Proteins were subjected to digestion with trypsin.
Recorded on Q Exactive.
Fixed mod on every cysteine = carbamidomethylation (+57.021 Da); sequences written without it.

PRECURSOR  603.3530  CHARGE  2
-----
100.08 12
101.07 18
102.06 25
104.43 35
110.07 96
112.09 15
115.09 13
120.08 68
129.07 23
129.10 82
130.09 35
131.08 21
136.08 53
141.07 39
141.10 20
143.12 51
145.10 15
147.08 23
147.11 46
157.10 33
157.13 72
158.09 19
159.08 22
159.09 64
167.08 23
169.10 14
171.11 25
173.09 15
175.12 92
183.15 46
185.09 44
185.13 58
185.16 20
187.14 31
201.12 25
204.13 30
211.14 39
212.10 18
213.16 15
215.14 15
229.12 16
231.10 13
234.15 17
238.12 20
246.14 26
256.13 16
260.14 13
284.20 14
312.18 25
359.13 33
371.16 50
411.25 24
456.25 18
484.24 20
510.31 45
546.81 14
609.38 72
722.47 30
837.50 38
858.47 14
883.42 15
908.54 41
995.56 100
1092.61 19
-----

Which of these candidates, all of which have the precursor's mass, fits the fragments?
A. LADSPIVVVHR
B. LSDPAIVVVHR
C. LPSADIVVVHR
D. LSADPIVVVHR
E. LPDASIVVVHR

Chosen: C (LPSADIVVVHR).

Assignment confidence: confident
Fragment annotation:
995.56 → y9
110.07 → Imm-H
175.12 → y1
609.38 → y5
371.16 → int PSAD
183.15 → a2
510.31 → y4
908.54 → y8
211.14 → b2
837.50 → y7
722.47 → y6
312.18 → y2
411.25 → y3
484.24 → b5
238.12 → int PSA-H2O
158.09 → y1-NH3
1092.61 → y10
256.13 → int PSA
112.09 → Imm-R-NH3
546.81 → y10²⁺